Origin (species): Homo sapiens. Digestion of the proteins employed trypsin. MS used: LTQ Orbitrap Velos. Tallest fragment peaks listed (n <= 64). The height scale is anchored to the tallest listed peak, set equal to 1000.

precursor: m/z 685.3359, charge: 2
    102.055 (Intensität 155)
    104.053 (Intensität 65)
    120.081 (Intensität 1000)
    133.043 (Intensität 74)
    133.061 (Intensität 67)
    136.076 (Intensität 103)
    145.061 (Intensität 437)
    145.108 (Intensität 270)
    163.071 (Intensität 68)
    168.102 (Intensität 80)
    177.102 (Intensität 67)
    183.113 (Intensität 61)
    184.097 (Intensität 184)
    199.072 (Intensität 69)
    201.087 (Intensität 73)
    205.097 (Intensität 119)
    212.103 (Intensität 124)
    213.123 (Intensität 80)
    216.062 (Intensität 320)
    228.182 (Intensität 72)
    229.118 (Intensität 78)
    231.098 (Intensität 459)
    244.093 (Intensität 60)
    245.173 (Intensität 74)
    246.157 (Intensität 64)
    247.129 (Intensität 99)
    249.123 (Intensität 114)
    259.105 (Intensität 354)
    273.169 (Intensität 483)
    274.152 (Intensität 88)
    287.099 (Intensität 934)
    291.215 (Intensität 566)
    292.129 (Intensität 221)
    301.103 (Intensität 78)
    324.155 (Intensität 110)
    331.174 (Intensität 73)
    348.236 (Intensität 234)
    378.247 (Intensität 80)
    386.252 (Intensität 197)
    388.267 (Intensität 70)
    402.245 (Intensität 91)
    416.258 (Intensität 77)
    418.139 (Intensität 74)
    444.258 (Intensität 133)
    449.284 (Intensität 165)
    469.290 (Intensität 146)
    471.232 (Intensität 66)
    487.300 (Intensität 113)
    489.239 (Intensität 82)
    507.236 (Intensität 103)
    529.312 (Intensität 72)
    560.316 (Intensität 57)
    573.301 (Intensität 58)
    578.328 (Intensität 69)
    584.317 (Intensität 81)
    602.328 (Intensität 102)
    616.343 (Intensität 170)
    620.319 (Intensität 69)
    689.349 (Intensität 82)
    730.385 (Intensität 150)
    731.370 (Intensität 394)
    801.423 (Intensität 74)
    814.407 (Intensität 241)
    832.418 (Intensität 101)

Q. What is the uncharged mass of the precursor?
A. Take the m/z, subtract 1.00728, multiply what remains by 2, and you get 1368.657 Da.

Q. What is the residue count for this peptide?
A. The peptide is 11 residues long.

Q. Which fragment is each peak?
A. 163.071 = y2 +GS, 273.169 = b1 +[iTRAQ4plex]-Q, 386.252 = b2 +I, 487.300 = b3 +T, 616.343 = b4 +E, 731.370 = b5 +D, 832.418 = b6 +T, 145.061 = y2-H2O, 292.129 = y3-H2O, 469.290 = b3-H2O, 814.407 = b6-H2O, 245.173 = a1, 102.055 = imm E, 120.081 = imm F, 145.108 = intact tag

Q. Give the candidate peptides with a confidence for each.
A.
1. [iTRAQ4plex]-QITEDTVEFGS - 99%

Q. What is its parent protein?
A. ATP-binding cassette sub-family D member 3 (ABCD3, P28288), residues 649 to 659.

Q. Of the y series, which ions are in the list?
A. y2.

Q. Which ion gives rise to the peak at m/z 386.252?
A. For m/z 386.252, the assignment is b2: the first 2 residues (QI), charge 1+.

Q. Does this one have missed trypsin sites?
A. No missed cleavages.